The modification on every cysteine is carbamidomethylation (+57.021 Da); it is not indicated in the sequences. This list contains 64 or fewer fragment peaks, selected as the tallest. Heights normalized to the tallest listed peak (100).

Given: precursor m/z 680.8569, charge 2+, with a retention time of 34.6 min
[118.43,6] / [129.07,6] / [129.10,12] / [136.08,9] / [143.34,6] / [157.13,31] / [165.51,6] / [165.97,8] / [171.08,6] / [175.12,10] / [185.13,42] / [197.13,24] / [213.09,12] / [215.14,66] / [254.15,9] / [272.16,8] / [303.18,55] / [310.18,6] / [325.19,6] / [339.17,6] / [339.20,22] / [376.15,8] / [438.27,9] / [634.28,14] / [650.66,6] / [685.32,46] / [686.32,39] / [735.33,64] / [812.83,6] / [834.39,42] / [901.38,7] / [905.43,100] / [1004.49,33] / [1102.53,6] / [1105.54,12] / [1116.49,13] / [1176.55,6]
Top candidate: ALATVAVTSEDQR
Match probability: 99%
Also possible: n/a
Mods: none | Calculated mass: 1359.6994 Da | Intensity explained: 59% | Bond coverage: 9 of 12 | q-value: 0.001 | Observed mass: 1359.699 Da | Residues the ladder does not order: A1-L2, S9-D11
Ion assignments:
- 905.43: y8
- 735.33: y6
- 303.18: y2
- 834.39: y7
- 185.13: b2
- 1004.49: y9
- 157.13: a2
- 339.20: b4-H2O
- 634.28: y5
- 1105.54: y10
- 175.12: y1
- 254.15: int. ATV-H2O
- 438.27: b5-H2O
- 272.16: int. ATV

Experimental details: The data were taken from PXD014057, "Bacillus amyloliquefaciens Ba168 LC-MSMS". The sample under study is from Bacillus amyloliquefaciens. Conditions of this sample: strain: Ba168 (CGMCC 6462); material: culture supernatant proteins; medium: inorganic nitrogen medium (glucose, ammonium sulfate); time: 72 h; extract: ammonium sulfate precipitate, tryptic digest. The digest was prepared with trypsin. For these measurements the instrument was Q Exactive.